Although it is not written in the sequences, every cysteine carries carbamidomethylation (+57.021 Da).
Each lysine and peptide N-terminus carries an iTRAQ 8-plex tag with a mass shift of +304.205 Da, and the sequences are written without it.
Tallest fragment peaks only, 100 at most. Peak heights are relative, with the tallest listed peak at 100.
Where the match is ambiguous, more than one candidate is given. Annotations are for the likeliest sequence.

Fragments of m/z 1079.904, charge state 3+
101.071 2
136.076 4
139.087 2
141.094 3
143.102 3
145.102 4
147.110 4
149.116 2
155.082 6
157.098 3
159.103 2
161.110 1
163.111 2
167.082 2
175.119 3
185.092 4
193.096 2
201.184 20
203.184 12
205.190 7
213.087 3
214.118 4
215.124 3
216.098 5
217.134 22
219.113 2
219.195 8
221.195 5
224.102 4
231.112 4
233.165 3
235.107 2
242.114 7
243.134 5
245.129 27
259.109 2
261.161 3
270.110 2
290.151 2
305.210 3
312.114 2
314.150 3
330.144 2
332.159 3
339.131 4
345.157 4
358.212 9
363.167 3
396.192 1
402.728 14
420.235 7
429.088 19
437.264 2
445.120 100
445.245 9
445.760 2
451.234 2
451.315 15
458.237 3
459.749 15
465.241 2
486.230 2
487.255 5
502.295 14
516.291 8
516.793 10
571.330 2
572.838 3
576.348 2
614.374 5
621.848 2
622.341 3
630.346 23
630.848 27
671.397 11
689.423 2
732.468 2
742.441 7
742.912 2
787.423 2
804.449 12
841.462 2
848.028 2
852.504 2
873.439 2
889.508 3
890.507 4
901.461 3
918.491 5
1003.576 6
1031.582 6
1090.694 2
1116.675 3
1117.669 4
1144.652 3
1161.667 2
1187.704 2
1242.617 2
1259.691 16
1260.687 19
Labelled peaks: imm. Q 101.07 | imm. Y 136.08 | int(PGS-H2O) 224.10 | int(PGS) 242.11 | int(DPG) 270.11 | whole tag 305.21 | int(SPF-H2O) 314.15 | int(SPF) 332.16 | int(FSQ-H2O) 345.16 | int(PFL) 358.21 | int(FSQ) 363.17 | b4++ 402.73 | b1 420.24 | y5++ 445.25 | b5-NH3++ 451.23 | y1 451.32 | b5++ 459.75 | int(PGSPF) 486.23 | int(PFLE) 487.26 | b6++ 516.29 | b6++ isotope 516.79 | b7++ 572.84 | b2 576.35 | y2 614.37 | b8-NH3++ 621.85 | b8-NH3++ isotope 622.34 | b8++ 630.35 | b8++ isotope 630.85 | y3 671.40 | b3 689.42 | y4 742.44 | b4-NH3 787.42 | b4 804.45 | y5 889.51 | a5 890.51 | b5-NH3 901.46 | b5 918.49 | a6 1003.58 | b6 1031.58 | a7 1116.68 | a7 isotope 1117.67 | b7 1144.65 | b8 1259.69 | b8 isotope 1260.69
Rank 1: DRIDNLIDPGSPFLEFSQFAGYK - 99%
Bond coverage: 13 of 22 | Measured neutral mass: 3236.690 Da | Stretches of unproven order: P9-Q18

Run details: Organism: Rattus rattus. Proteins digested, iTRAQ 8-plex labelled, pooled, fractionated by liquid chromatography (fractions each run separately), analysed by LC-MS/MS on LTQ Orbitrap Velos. The digest was prepared with trypsin. Spectra were acquired by HCD fragmentation; the instrument was LTQ Orbitrap Velos.